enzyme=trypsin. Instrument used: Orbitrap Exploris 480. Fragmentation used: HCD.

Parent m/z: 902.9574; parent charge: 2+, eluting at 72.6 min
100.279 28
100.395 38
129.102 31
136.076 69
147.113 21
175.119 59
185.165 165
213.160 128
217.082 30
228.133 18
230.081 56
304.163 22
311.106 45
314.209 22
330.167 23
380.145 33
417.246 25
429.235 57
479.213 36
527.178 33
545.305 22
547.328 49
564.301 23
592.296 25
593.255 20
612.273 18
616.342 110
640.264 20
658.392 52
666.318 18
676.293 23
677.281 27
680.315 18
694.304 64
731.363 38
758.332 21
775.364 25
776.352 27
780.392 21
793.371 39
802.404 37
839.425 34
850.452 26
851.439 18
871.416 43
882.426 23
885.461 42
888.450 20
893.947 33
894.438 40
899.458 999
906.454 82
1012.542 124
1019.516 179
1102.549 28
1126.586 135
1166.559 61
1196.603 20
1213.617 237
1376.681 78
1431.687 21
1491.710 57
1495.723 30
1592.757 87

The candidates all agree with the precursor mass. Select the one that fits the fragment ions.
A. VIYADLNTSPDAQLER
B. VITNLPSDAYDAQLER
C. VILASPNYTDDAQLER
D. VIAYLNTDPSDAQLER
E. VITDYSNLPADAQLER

E, namely VITDYSNLPADAQLER.

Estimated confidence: 0.99
Assignments:
175.119	y1
304.163	y2
417.246	y3
545.305	y4
616.342	y5
731.363	y6
802.404	y7
899.458	y8
1012.542	y9
1126.586	y10
1213.617	y11
1376.681	y12
1491.710	y13
1592.757	y14
213.160	b2
314.209	b3
429.235	b4
592.296	b5
793.371	b7
906.454	b8
882.426	y8-NH3
775.364	b7-H2O
776.352	b7-NH3
888.450	b8-H2O
185.165	a2
564.301	a5
893.947	prec-H2O²⁺
894.438	prec-NH3²⁺
217.082	internal TD
228.133	internal NL
330.167	internal ITD
380.145	internal TDY
136.076	Y immonium
Probable second peptide in the scan: YM[Oxidation]TDIM[Oxidation]PAANETFAAK [z=2] - y1 147.113, b2 311.106, b4 527.178, b5 640.264, y7 780.392, y10 1019.516, y11 1166.559